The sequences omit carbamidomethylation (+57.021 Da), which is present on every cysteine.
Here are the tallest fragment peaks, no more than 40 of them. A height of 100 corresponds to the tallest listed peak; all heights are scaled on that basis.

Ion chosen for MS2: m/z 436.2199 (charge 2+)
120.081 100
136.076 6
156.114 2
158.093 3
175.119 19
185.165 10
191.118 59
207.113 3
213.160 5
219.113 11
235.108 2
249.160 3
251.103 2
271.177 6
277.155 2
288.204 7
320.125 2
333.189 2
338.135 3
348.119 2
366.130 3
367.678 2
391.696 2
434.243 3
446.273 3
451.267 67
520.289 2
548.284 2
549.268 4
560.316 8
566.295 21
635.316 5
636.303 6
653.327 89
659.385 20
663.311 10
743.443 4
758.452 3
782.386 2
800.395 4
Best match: AFSN(deam)YLR
Probability correct: 99%
Other possibilities: -
Mods: deamidation on N4
Chemical formula: C40H58N10O12
Calculated mass: 870.4236 Da
Precursor error: +1.9 ppm
Matched intensity: 85%
From protein: 5-hydroxytryptamine receptor 2C (HTR2C, P28335)
Location: 378-384
Protein's organism: Homo sapiens
Precursor neutral mass: 870.425 Da
Residues whose order the peaks leave open: none
Peaks accounted for: 120.081 [imm(F)] | 136.076 [imm(Y)] | 158.093 [y1-NH3+] | 175.119 [y1+] | 191.118 [a2+] | 207.113 [int. FS-CO] | 219.113 [b2+] | 235.108 [int. FS] | 249.160 [int. YL-CO] | 271.177 [y2-NH3+] | 277.155 [int. YL] | 288.204 [y2+] | 348.119 [int. SN(deam)Y-H2O] | 366.130 [int. SN(deam)Y] | 391.696 [y6-H2O++] | 434.243 [y3-NH3+] | 451.267 [y3+] | 548.284 [y4-H2O+] | 549.268 [y4-NH3+] | 566.295 [y4+] | 635.316 [y5-H2O+] | 636.303 [y5-NH3+] | 653.327 [y5+] | 782.386 [y6-H2O+] | 800.395 [y6+]

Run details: The sample was prepared from Homo sapiens. The digest was prepared with trypsin. Note that fragmentation was by HCD.